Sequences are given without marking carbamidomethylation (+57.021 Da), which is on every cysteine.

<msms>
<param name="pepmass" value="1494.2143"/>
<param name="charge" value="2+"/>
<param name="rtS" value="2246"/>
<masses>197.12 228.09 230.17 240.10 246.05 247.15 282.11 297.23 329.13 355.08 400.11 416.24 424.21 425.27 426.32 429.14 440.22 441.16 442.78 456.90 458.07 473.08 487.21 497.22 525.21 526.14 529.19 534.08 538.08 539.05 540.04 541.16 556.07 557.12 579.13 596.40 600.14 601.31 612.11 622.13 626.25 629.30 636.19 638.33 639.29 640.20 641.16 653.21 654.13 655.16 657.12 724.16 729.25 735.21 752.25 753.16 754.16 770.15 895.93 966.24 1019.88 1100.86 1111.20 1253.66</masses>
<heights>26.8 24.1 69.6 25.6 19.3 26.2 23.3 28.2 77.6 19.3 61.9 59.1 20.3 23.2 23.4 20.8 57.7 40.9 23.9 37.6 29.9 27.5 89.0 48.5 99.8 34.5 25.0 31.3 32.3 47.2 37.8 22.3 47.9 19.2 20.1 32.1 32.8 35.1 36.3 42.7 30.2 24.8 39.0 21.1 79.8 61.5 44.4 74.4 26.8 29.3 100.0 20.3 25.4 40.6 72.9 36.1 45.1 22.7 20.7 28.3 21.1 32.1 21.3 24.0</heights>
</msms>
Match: DNVAGVTLPVFESYQDGSDTYELAGLAR (fairly confident)
PTMs: none
Precursor error: -1.9 ppm
Backbone bonds with an ion: 13 of 27
Source protein: V-type proton ATPase subunit D 1 (Vha36-1, Q9V7D2)
Protein positions: 99-126
Species: Drosophila melanogaster
Precursor neutral mass: 2986.414 Da
Peak labels:
228.09: y2-H2O
230.17: b2
246.05: y2
329.13: b3
400.11: b4
416.24: y4
429.14: a5
456.90: b5
487.21: y5
556.07: b6
557.12: b6 iso1
600.14: y6
629.30: a7
639.29: b7-H2O
657.12: b7
729.25: y7
752.25: b8-H2O
753.16: b8-H2O iso1
770.15: b8
966.24: b10

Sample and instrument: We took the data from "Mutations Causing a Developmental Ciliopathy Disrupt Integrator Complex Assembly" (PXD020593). Species in the dataset: Drosophila melanogaster and Homo sapiens. Recorded for this sample: strain: S2. The proteins underwent trypsin digestion. The instrument in this experiment was Orbitrap Fusion. Fragment tolerance: 0.5 m/z.